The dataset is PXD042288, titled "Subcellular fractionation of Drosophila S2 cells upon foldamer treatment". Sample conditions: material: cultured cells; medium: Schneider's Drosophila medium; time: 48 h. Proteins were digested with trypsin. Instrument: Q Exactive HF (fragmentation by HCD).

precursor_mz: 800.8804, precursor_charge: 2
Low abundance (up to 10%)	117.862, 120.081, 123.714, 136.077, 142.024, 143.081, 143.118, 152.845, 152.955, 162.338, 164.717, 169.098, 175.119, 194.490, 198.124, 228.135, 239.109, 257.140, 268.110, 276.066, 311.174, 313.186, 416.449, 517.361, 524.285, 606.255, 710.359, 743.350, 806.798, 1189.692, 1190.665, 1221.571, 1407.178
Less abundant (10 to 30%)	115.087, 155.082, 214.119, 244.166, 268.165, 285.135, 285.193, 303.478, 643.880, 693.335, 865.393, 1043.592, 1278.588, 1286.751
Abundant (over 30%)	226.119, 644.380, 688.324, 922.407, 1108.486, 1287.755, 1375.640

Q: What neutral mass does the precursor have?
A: Result 1599.746 Da; calc: (m/z − 1.00728) × 2.

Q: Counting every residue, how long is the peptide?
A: Its length is 15 residues.

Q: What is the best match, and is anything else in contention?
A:
#1 PQPGLWGGDFGANER (almost certain, 99%)

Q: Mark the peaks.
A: {"y13": 1375.640, "y9": 922.407, "y13++": 688.324, "b2": 226.119, "y10": 1108.486, "y6": 693.335, "int(PGL)": 268.165, "y12": 1278.588, "y8": 865.393, "int(PG)": 155.082, "immonium F": 120.081, "y11": 1221.571, "a2": 198.124, "y1": 175.119, "y14-H2O++": 743.350}

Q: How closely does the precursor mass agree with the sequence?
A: That is an error of +2.0 ppm, since the calculated m/z is 800.8788.